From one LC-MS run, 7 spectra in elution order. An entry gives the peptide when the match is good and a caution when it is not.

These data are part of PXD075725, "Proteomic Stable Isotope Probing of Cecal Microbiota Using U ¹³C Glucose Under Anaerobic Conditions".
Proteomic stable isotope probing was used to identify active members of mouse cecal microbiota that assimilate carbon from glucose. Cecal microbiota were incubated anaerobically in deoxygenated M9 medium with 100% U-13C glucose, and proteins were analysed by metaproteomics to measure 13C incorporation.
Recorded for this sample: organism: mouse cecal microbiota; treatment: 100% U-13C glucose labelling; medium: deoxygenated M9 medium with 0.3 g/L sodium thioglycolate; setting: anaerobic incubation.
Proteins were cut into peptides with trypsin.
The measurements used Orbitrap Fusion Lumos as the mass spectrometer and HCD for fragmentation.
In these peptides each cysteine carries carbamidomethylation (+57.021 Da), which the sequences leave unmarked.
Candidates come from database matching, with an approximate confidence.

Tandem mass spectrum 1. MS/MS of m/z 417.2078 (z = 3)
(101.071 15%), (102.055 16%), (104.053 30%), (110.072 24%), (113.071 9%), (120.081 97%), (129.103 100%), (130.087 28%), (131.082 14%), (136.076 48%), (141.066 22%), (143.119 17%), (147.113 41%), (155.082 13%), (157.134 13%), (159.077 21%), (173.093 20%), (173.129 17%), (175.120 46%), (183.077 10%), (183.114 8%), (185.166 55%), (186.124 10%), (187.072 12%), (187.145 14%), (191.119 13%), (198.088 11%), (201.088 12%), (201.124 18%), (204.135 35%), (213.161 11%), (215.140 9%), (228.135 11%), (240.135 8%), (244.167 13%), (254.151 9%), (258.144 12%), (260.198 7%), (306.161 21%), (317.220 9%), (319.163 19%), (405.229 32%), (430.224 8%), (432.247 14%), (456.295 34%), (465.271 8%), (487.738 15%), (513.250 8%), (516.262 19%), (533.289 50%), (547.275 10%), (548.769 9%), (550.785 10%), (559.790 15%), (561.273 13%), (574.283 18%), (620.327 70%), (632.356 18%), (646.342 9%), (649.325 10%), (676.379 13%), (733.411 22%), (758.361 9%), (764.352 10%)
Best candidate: MGTGEKVDIN(deam)GK (99%)
Molecular formula: C51H88N14O20S; Precursor error: -0.3 ppm; Explained intensity: 25%
Peaks accounted for:
* 102.055 = Imm-E
* 104.053 = Imm-M
* 129.103 = y1-H2O
* 130.087 = y1-NH3
* 147.113 = y1
* 186.124 = y2-H2O
* 204.135 = y2
* 319.163 = y3
* 432.247 = y4
* 547.275 = y5
* 550.785 = y11-H2O(2+)
* 559.790 = y11(2+)
* 646.342 = y6

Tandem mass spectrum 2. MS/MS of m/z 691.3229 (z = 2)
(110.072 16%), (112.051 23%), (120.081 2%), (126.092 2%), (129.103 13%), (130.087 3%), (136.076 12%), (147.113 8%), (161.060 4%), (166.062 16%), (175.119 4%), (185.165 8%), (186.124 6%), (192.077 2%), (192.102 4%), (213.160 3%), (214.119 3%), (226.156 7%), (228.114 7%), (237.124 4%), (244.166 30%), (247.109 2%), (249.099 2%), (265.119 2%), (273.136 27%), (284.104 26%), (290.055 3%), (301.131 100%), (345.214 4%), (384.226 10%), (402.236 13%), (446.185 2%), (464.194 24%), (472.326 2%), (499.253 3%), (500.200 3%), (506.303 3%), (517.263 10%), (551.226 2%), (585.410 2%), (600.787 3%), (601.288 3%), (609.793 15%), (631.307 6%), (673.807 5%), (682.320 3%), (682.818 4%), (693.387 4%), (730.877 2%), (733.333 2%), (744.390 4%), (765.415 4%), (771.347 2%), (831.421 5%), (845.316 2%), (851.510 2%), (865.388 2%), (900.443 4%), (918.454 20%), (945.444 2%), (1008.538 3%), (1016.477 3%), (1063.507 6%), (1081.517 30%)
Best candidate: YHYSSLNN(deam)GTPK (99%)
Molecular formula: C61H88N16O21; Precursor error: +0.2 ppm; Explained intensity: 71%
Peaks accounted for:
* 110.072 = Imm-H
* 129.103 = y1-H2O
* 130.087 = y1-NH3
* 136.076 = Imm-Y
* 147.113 = y1
* 226.156 = y2-H2O
* 244.166 = y2
* 273.136 = a2
* 301.131 = b2
* 345.214 = y3
* 384.226 = y4-H2O
* 402.236 = y4
* 446.185 = b3-H2O
* 464.194 = b3
* 499.253 = y5-H2O
* 517.263 = y5
* 551.226 = b4
* 600.787 = y11-H2O(2+)
* 601.288 = y11-H2O(2+) M+1
* 609.793 = y11(2+)
* 631.307 = y6
* 682.320 = parent-H2O(2+)
* 682.818 = parent-NH3(2+)
* 733.333 = b6-H2O
* 744.390 = y7
* 831.421 = y8
* 865.388 = b7
* 900.443 = y9-H2O
* 918.454 = y9
* 1063.507 = y10-H2O
* 1081.517 = y10

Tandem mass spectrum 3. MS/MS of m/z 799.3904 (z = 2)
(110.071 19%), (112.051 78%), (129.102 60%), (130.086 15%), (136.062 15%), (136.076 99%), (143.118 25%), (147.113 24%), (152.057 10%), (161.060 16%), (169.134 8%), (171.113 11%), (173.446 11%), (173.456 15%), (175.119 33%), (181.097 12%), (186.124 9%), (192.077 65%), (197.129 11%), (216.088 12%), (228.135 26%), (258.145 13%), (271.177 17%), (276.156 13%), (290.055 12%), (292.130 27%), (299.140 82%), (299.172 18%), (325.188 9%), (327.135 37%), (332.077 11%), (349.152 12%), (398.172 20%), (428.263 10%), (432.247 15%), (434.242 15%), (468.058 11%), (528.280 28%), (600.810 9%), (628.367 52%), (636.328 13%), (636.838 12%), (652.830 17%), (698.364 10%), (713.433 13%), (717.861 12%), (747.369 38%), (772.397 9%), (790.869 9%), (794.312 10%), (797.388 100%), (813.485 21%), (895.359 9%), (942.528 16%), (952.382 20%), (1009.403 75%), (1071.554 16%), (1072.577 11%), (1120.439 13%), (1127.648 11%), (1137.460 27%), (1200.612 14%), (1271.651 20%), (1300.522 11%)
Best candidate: FYSEEEGKPVGIDK (75%)
Peaks accounted for:
* 129.102 = y1-H2O
* 130.086 = y1-NH3
* 136.076 = Imm-Y
* 147.113 = y1
* 398.172 = b3
* 432.247 = y4
* 600.810 = y11(2+)
* 628.367 = y6
* 813.485 = y8
* 942.528 = y9
* 1200.612 = y11

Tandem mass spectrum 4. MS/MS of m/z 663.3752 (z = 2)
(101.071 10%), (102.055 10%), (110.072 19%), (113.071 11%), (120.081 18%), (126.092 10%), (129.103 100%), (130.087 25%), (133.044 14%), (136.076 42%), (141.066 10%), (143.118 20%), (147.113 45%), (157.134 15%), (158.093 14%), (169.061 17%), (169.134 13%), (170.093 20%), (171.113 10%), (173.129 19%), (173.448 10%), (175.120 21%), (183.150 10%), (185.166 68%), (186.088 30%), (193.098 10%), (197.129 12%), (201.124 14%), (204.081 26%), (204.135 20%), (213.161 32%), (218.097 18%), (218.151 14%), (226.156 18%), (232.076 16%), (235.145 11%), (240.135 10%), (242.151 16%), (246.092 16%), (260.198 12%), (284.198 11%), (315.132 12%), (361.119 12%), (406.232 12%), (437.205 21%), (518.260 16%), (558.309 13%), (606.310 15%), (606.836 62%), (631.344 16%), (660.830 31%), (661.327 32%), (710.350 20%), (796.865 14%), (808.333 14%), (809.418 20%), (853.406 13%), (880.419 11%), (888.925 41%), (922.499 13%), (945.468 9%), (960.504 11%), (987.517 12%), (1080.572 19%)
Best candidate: IPKENILGQQ(deam)GK (35%); IPKENLLGQQ(deam)GK (35%); IPKENILGQ(deam)QGK (25%)
Peaks accounted for under the best match:
* 101.071 = Imm-Q
* 102.055 = Imm-E
* 129.103 = y1-H2O
* 130.087 = y1-NH3
* 147.113 = y1
* 183.150 = a2
* 204.135 = y2
* 518.260 = y5
* 558.309 = y10(2+)
* 606.836 = y11(2+)
* 631.344 = y6
* 987.517 = y9

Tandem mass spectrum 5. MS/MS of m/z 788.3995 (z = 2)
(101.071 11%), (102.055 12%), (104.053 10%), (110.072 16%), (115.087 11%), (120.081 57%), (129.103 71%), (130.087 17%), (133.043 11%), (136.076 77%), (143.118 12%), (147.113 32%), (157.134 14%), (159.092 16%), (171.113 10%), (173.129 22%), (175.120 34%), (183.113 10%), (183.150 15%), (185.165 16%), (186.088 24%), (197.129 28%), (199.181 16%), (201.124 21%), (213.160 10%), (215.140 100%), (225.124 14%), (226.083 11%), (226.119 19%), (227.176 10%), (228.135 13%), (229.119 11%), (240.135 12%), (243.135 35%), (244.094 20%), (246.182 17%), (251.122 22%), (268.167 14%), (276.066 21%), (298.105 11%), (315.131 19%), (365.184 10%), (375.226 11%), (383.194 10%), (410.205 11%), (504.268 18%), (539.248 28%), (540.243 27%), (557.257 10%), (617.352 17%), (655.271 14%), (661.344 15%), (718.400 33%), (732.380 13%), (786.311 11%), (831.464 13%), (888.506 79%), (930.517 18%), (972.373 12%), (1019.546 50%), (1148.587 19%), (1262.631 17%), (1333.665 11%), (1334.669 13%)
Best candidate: no peptide assigned

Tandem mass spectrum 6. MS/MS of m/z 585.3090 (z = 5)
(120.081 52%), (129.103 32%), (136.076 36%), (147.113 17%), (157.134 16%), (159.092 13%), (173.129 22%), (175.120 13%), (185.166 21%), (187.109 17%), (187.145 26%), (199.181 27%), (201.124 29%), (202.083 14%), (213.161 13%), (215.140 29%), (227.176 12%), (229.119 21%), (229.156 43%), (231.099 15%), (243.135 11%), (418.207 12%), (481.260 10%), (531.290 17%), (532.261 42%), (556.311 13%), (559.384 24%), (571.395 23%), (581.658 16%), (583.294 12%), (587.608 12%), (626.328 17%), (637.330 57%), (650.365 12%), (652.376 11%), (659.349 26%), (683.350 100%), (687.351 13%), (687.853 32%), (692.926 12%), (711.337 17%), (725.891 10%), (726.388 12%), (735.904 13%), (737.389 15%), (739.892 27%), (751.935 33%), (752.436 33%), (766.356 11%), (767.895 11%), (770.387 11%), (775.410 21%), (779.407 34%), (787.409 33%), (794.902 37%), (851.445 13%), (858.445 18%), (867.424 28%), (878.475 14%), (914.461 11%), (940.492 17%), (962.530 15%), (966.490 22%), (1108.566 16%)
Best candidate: TIHGAGIEVTEIIDVTPLPHN(deam)GCRPPK (80%)
Peaks accounted for:
* 129.103 = y1-H2O
* 147.113 = y1
* 187.145 = a2
* 215.140 = b2
* 481.260 = b10-H2O(2+)
* 532.261 = y9(2+)
* 637.330 = y11(2+)
* 650.365 = b7
* 687.853 = y12(2+)
* 737.389 = y13(2+)
* 779.407 = b8
* 794.902 = y14(2+)
* 851.445 = y15(2+)
* 878.475 = b9
* 1108.566 = b11

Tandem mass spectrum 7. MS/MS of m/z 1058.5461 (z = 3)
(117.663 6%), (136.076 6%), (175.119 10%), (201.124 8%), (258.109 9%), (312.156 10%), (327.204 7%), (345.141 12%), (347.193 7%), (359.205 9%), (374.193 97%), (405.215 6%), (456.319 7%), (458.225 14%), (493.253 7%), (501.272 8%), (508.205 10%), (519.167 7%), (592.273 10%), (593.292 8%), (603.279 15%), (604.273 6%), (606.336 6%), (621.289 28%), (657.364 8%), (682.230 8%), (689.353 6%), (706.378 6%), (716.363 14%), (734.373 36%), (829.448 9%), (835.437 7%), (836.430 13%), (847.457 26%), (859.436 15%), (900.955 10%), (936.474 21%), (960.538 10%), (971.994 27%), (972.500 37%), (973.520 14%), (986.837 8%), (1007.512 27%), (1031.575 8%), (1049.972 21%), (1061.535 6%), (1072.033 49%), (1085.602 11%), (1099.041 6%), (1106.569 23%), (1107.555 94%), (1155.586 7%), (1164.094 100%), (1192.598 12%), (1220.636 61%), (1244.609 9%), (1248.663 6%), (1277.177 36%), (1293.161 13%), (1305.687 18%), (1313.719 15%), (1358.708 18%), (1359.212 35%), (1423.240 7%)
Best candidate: unidentified